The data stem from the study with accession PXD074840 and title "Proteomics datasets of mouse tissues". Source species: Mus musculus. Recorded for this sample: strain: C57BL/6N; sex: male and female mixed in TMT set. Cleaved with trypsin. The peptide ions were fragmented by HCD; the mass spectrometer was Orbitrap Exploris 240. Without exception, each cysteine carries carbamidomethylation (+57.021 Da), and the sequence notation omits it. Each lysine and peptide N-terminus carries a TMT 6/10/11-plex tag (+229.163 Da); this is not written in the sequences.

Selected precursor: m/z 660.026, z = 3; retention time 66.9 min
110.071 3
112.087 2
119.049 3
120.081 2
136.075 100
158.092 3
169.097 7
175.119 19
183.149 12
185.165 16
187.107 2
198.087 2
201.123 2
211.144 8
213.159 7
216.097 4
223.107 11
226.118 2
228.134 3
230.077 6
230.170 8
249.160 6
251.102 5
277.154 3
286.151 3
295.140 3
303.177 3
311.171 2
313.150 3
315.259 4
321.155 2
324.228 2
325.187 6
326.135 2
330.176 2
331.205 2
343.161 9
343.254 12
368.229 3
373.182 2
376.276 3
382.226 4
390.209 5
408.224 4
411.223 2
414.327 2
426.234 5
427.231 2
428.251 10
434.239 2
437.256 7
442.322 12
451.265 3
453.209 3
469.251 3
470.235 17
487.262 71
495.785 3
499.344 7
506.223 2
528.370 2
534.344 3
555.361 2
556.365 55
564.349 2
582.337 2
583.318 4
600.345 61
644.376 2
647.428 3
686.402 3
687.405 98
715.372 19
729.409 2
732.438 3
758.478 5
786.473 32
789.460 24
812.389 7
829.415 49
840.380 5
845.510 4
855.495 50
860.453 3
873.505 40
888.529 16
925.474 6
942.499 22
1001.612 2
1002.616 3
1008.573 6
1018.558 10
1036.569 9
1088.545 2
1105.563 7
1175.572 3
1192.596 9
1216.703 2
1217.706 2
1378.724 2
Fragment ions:
175.119	y1 +R
303.177	y2 +Q
390.209	y3 +S
487.262	y4 +P
600.345	y5 +L
715.372	y6 +D
829.415	y7 +N
942.499	y8 +L
1105.563	y9 +Y
1192.596	y10 +S
343.254	b1 +L
442.322	b2 +V
499.344	b3 +G
556.365	b4 +G
687.405	b5 +M
786.473	b6 +V
873.505	b7 +S
1036.569	b8 +Y
1378.724	b11 +LND
158.092	y1-NH3
286.151	y2-NH3
373.182	y3-NH3
469.251	y4-H2O
470.235	y4-NH3
582.337	y5-H2O
583.318	y5-NH3
812.389	y7-NH3
925.474	y8-NH3
1088.545	y9-NH3
1175.572	y10-NH3
855.495	b7-H2O
1018.558	b8-H2O
315.259	a1
414.327	a2
528.370	a4
758.478	a6
845.510	a7
1008.573	a8
169.097	internal-VS-H2O
183.149	internal-LP-CO
187.107	internal-VS
198.087	internal-SQ-H2O
211.144	internal-LP
216.097	internal-SQ
223.107	internal-SY-CO
228.134	internal-LN
230.077	internal-ND
249.160	internal-YL-CO
251.102	internal-SY
277.154	internal-YL
295.140	internal-PSQ-H2O
313.150	internal-PSQ
343.161	internal-LND
426.234	internal-LPSQ
506.223	internal-YLND
112.087	imm(R-NH3)
136.075	imm(Y)
230.170	tag ion
Best candidate: LVGGMVSYLNDLPSQR (99%)
Molecular formula: C84[13C]4H145N22[15N]O26S
Monoisotopic mass: 1977.0556 Da
Matched intensity: 83%
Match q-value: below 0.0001
Observed mass: 1977.056 Da